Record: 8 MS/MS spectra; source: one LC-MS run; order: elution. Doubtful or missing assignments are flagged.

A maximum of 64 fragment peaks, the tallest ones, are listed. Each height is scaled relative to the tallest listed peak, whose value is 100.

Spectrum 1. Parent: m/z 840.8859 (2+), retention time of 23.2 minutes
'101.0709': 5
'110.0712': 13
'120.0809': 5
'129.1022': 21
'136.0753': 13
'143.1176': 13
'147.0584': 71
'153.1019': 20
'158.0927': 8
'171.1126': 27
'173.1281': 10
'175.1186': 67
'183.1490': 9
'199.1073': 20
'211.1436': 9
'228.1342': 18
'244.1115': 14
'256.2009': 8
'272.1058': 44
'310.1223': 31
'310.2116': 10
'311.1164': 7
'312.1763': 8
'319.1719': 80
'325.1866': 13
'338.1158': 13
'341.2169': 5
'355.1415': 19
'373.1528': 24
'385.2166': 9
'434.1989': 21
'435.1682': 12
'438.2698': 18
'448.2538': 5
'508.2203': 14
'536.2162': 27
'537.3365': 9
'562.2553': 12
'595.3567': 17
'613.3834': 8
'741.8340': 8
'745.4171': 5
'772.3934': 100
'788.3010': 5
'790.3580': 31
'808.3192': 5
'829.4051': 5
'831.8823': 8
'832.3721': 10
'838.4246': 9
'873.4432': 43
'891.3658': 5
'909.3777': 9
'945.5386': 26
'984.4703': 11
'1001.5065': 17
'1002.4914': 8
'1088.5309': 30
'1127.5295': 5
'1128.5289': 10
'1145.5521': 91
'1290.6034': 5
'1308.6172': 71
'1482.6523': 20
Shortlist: {"(carb)-TPMYGSQTPLQDGSR": 0.99}
Monoisotopic mass: 1679.7573 Da; Organism: Homo sapiens; Residues the ladder does not order: T1-M3, P9-L10, G13-S14
Fragment assignments: 101.07 -> immonium Q, 136.08 -> immonium Y, 158.09 -> y1-NH3+, 171.11 -> internal TP-CO, 175.12 -> y1+, 183.15 -> internal PL-CO, 199.11 -> internal TP, 211.14 -> internal PL, 319.17 -> y3+, 355.14 -> b3-H2O+, 373.15 -> b3+, 434.20 -> y4+, 508.22 -> a4+, 536.22 -> b4+, 562.26 -> y5+, 772.39 -> y7+, 831.88 -> parent-H2O++, 832.37 -> parent-NH3++, 873.44 -> y8+, 891.37 -> b8-H2O+, 909.38 -> b8+, 984.47 -> y9-NH3+, 1001.51 -> y9+, 1088.53 -> y10+, 1128.53 -> y11-NH3+, 1145.55 -> y11+, 1290.60 -> y12-H2O+, 1308.62 -> y12+

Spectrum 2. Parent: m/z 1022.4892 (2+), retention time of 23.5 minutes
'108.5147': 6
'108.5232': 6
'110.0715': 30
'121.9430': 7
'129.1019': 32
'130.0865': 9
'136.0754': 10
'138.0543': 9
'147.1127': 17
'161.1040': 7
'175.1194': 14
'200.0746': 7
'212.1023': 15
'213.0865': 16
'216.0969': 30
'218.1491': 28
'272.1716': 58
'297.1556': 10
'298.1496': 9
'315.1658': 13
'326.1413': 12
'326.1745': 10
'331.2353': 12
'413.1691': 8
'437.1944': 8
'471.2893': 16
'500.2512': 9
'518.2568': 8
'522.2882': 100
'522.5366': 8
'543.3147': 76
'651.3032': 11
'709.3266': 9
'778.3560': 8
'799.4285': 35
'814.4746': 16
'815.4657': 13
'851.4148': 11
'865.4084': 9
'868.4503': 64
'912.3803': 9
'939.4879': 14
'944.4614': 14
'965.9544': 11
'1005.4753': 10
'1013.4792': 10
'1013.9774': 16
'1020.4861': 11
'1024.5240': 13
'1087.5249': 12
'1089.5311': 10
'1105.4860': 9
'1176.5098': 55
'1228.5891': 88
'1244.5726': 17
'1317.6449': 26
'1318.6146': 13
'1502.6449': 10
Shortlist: {"NTVSTSHSGSFAPNNPDLAK": 0.90}
Monoisotopic mass: 2042.9657 Da; Organism: Homo sapiens; Residues the ladder does not order: N1-T2, S4-H7, S8-F11, P13-N15, P16-D17
Fragment assignments: 110.07 -> immonium H, 129.10 -> y1-H2O+, 130.09 -> y1-NH3+, 147.11 -> y1+, 216.10 -> b2+, 218.15 -> y2+, 297.16 -> b3-H2O+, 315.17 -> b3+, 331.24 -> y3+, 543.31 -> y5+, 709.33 -> b7-H2O+, 851.41 -> y8-NH3+, 865.41 -> y17++, 868.45 -> y8+, 939.49 -> y9+, 1013.48 -> parent-H2O++, 1013.98 -> parent-NH3++, 1105.49 -> b11+, 1317.64 -> y13+

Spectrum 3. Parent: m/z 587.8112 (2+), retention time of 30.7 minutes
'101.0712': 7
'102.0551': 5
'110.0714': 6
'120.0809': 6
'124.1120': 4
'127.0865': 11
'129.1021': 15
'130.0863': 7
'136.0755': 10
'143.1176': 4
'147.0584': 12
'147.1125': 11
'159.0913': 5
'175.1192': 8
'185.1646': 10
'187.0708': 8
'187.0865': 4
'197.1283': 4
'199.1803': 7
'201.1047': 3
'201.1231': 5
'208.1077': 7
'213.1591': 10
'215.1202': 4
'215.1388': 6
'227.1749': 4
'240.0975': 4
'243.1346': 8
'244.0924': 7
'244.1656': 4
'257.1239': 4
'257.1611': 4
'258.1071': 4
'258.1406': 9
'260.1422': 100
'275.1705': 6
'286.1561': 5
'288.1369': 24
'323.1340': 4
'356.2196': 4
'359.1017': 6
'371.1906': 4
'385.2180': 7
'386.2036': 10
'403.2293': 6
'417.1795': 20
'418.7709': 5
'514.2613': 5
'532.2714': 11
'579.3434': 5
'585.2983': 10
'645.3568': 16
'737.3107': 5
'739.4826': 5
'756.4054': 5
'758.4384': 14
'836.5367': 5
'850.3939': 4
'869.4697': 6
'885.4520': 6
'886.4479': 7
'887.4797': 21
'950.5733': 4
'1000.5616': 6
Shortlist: {"(carb)-MLEILEQQK": 0.99}
Monoisotopic mass: 1173.6064 Da; Organism: Homo sapiens; Residues the ladder does not order: none
Fragment assignments: 101.07 -> immonium Q, 102.06 -> immonium E, 129.10 -> y1-H2O+, 130.09 -> y1-NH3+, 147.06 -> a1+, 147.11 -> y1+, 199.18 -> internal IL-CO, 215.14 -> internal LE-CO, 227.17 -> internal IL, 240.10 -> internal EQ-H2O, 243.13 -> internal LE, 257.12 -> internal QQ, 257.16 -> y2-H2O+, 258.11 -> internal EQ, 260.14 -> a2+, 275.17 -> y2+, 288.14 -> b2+, 356.22 -> internal LEI, 371.19 -> internal LEQ, 385.22 -> y3-H2O+, 386.20 -> y3-NH3+, 403.23 -> y3+, 417.18 -> b3+, 514.26 -> y4-H2O+, 532.27 -> y4+, 645.36 -> y5+, 758.44 -> y6+, 869.47 -> y7-H2O+, 887.48 -> y7+, 1000.56 -> y8+

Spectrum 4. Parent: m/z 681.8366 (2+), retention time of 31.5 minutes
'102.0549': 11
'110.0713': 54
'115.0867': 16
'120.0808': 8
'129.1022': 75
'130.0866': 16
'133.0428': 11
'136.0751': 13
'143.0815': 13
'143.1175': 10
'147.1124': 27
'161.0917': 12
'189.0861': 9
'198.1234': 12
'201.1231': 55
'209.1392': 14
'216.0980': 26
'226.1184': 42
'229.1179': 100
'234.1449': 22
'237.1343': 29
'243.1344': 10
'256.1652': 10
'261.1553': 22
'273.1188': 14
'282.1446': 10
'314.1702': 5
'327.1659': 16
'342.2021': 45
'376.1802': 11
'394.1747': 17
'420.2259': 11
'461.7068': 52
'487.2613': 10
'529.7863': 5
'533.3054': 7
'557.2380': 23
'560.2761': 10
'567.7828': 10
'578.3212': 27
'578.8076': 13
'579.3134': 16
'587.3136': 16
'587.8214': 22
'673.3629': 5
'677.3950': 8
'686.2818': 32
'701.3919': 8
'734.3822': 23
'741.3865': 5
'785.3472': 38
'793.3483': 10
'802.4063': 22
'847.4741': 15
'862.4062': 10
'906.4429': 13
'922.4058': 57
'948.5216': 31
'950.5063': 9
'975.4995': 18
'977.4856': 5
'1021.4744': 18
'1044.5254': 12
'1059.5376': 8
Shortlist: {"DLLVHVEYC(cam)SK": 0.99}
Monoisotopic mass: 1361.6649 Da; Organism: Homo sapiens; Residues the ladder does not order: D1-L2
Fragment assignments: 102.05 -> immonium E, 110.07 -> immonium H, 129.10 -> y1-H2O+, 130.09 -> y1-NH3+, 133.04 -> immonium C(cam), 136.08 -> immonium Y, 147.11 -> y1+, 201.12 -> a2+, 209.14 -> internal VH-CO, 229.12 -> b2+, 234.14 -> y2+, 237.13 -> internal VH, 342.20 -> b3+, 394.17 -> y3+, 461.71 -> y7++, 557.24 -> y4+, 567.78 -> y9++, 677.40 -> b6+, 686.28 -> y5+, 785.35 -> y6+, 922.41 -> y7+, 1021.47 -> y8+

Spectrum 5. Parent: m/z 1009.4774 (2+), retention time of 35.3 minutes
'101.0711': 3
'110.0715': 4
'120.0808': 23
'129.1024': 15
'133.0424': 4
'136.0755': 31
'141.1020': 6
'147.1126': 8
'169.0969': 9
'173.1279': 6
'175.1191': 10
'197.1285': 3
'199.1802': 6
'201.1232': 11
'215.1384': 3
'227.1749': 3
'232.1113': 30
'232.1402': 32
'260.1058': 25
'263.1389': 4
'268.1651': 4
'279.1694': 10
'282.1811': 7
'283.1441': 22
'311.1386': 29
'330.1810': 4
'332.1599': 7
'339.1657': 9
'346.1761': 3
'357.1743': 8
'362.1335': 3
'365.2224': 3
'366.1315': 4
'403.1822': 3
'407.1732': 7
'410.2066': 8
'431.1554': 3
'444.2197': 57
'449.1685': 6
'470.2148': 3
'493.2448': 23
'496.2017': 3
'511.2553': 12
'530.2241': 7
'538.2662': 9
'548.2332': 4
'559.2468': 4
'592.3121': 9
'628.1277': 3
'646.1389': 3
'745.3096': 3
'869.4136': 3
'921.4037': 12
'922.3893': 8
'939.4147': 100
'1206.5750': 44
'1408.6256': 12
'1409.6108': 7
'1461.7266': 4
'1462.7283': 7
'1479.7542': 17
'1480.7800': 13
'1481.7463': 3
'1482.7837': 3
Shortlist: {"YFVTVSDPAVPPGEDPDGR": 0.99}
Monoisotopic mass: 2016.9429 Da; Organism: Homo sapiens; Residues the ladder does not order: Y1-F2, S6-D7, P8-V10, G13-E14, P16-D17
Fragment assignments: 120.08 -> immonium F, 136.08 -> immonium Y, 141.10 -> internal PA-CO, 169.10 -> internal PA, 173.13 -> internal VT-CO, 175.12 -> y1+, 197.13 -> internal VP, 201.12 -> internal VT, 232.14 -> y2+, 268.17 -> internal PAV, 283.14 -> a2+, 311.14 -> b2+, 403.18 -> internal TVSD, 410.21 -> b3+, 444.22 -> y4+, 470.21 -> y9++, 493.24 -> b4-H2O+, 496.20 -> internal PPGED, 511.26 -> b4+, 559.25 -> y5+, 592.31 -> b5-H2O+, 745.31 -> y7+, 921.40 -> y9-H2O+, 922.39 -> y9-NH3+, 939.41 -> y9+, 1206.58 -> y12+, 1408.63 -> y14+

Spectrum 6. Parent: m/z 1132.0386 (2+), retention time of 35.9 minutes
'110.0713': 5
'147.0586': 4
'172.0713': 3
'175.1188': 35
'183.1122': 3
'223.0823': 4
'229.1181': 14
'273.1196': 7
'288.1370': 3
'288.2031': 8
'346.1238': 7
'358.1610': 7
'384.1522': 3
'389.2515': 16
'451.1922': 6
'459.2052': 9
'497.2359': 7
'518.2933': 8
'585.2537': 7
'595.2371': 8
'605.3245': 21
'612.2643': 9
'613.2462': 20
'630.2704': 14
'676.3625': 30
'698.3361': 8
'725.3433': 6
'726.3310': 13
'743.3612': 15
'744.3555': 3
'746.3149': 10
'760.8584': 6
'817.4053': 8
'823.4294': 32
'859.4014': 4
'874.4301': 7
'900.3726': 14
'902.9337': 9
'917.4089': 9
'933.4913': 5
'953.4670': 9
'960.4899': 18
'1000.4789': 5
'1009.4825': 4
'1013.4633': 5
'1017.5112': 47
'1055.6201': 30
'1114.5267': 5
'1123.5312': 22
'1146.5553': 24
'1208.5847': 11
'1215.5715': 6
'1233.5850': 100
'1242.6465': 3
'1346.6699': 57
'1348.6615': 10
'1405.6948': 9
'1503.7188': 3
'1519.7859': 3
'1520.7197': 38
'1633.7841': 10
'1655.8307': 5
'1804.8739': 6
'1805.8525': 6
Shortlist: {"(carb)-LDETGNLMISEGHFASETIR": 0.99}
Monoisotopic mass: 2262.0587 Da; Organism: Homo sapiens; Residues the ladder does not order: L1-M8
Fragment assignments: 110.07 -> immonium H, 172.07 -> internal GN, 175.12 -> y1+, 273.12 -> internal TGN, 288.20 -> y2+, 346.12 -> internal DET, 389.25 -> y3+, 518.29 -> y4+, 605.32 -> y5+, 676.36 -> y6+, 823.43 -> y7+, 900.37 -> b8-NH3+, 917.41 -> b8+, 960.49 -> y8+, 1000.48 -> y9-NH3+, 1013.46 -> b9-NH3+, 1017.51 -> y9+, 1123.53 -> parent-NH3++, 1146.56 -> y10+, 1215.57 -> y11-H2O+, 1233.59 -> y11+, 1346.67 -> y12+

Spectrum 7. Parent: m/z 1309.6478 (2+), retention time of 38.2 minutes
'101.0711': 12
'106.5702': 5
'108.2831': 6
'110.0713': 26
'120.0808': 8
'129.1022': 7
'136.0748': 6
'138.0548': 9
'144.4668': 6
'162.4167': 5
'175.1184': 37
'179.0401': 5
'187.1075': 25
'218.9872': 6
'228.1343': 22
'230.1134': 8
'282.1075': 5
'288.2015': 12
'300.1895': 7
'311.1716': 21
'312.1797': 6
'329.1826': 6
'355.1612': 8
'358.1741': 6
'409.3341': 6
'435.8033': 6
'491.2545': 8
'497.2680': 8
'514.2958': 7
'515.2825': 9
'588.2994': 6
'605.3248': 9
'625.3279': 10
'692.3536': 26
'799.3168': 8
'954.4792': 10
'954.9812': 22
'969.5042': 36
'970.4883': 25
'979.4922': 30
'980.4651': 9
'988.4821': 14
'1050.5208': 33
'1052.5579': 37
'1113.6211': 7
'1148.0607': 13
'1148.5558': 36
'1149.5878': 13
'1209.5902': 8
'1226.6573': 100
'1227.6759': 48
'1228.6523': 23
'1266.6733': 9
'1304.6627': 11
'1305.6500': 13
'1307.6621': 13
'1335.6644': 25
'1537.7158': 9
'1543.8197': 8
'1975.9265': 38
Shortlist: {"SVLNTQPEQTNAGEVASSLSSTEIR": 0.90}
Monoisotopic mass: 2617.2831 Da; Organism: Homo sapiens; Residues the ladder does not order: S1-V2, N4-T5, P7-A12, G13-E14, S17-L19, S21-E23
Fragment assignments: 101.07 -> immonium Q, 175.12 -> y1+, 187.11 -> b2+, 288.20 -> y2+, 300.19 -> b3+, 311.17 -> internal LNT-H2O, 329.18 -> internal LNT, 355.16 -> internal QPE, 497.27 -> b5-H2O+, 515.28 -> b5+, 588.30 -> y5-NH3+, 605.32 -> y5+, 625.33 -> b6-H2O+, 692.35 -> y6+, 979.49 -> y9+, 980.47 -> b9-NH3+, 988.48 -> y19++, 1050.52 -> y10+, 1149.59 -> y11+, 1335.66 -> y13+, 1975.93 -> y19+

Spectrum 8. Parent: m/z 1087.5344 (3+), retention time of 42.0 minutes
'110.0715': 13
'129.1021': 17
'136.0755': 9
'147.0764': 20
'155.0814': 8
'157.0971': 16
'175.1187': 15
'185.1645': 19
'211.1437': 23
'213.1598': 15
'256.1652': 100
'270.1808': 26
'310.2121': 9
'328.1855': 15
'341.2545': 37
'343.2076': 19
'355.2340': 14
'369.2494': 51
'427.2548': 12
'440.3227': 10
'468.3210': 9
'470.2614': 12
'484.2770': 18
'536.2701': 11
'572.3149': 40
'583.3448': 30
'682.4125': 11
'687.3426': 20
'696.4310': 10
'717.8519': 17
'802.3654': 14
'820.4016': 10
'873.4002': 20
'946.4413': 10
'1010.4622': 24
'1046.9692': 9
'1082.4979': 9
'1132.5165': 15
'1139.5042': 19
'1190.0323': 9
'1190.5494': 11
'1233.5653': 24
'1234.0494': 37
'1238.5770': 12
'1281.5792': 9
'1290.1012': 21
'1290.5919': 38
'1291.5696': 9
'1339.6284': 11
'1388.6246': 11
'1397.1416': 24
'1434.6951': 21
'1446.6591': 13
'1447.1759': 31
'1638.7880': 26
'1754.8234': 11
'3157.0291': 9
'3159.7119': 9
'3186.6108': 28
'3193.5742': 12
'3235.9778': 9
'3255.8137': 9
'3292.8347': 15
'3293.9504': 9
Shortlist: {"VGVIVDVLSDTASNHN(deam)GFPVVEHADDTQPAR": 0.80, "VGVIVDVLSDTASN(deam)HNGFPVVEHADDTQPAR": 0.15}
The doubt is over which residue is modified.
Organism: Homo sapiens
Fragment assignments (first sequence): 110.07 -> immonium H, 129.10 -> a2+, 157.10 -> b2+, 175.12 -> y1+, 185.16 -> internal VI-CO, 213.16 -> internal VI, 256.17 -> b3+, 270.18 -> internal GVI, 328.19 -> internal IVD, 341.25 -> a4+, 343.21 -> y3+, 369.25 -> b4+, 427.25 -> internal VIVD, 440.32 -> a5+, 468.32 -> b5+, 572.31 -> y5+, 583.34 -> b6+, 682.41 -> b7+, 687.34 -> y6+, 717.85 -> y13++, 802.37 -> y7+, 873.40 -> y8+, 1010.46 -> y9+, 1132.52 -> y21++, 1139.50 -> y10+, 1190.03 -> y22++, 1238.58 -> y11+, 1281.58 -> y24-NH3++, 1290.10 -> y24++, 1290.59 -> y24++ iso1, 1339.63 -> y25++, 1388.62 -> y26-NH3++, 1397.14 -> y26++, 1434.70 -> y13+, 1446.66 -> y27++, 1638.79 -> y15+

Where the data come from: Taxon: Homo sapiens. The technique used to fragment the peptides was HCD.